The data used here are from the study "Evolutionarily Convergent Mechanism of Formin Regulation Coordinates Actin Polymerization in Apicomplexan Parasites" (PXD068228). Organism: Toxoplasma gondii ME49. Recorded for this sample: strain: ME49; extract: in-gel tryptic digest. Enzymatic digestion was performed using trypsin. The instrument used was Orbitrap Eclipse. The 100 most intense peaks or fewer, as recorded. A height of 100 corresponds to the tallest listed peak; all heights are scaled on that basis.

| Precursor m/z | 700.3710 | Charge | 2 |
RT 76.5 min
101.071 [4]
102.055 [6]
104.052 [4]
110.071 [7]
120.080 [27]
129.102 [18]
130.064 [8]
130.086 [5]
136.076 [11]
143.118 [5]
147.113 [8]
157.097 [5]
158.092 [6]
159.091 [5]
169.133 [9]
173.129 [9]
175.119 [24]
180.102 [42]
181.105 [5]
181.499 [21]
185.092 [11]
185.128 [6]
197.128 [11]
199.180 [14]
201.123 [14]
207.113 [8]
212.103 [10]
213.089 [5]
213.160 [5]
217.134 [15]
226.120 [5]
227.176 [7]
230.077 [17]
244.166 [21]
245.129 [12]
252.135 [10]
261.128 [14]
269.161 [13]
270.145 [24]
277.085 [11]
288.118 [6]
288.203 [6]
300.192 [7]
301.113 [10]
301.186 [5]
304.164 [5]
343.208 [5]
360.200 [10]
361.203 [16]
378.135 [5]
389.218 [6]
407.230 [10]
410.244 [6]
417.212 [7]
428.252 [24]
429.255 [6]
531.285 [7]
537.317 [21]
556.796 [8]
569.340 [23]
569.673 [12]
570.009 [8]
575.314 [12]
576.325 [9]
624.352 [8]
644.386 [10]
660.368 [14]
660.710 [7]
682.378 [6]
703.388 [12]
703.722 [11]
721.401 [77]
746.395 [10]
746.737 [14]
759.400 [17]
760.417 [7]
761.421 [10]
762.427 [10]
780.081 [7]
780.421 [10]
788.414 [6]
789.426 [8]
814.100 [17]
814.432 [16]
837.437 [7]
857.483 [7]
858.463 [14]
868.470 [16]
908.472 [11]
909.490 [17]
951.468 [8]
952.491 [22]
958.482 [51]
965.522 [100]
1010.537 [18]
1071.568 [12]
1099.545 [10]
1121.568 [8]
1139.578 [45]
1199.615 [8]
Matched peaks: 120.08 [imm. F] | 158.09 [y1-NH3] | 173.13 [a2] | 175.12 [y1] | 201.12 [b2] | 270.15 [b3-H2O] | 304.16 [y6-NH3++] | 343.21 [y3] | 361.20 [y7++] | 417.21 [b4-H2O] | 537.32 [y5] | 556.80 [y10++] | 624.35 [y6] | 703.39 [y7-H2O] | 721.40 [y7] | 868.47 [y8] | 965.52 [y9] | 1199.62 [y11]
Possible sequences: {"LSSFPFPSPPPAR": "secure, 99%"}
Modified residues: none
Formula: C67H98N16O17
Protein match: Helicase associated domain (Ha2) protein (TGME49_295070, A0A125YVK6)
Residues whose order the peaks leave open: L1-S2, P11-A12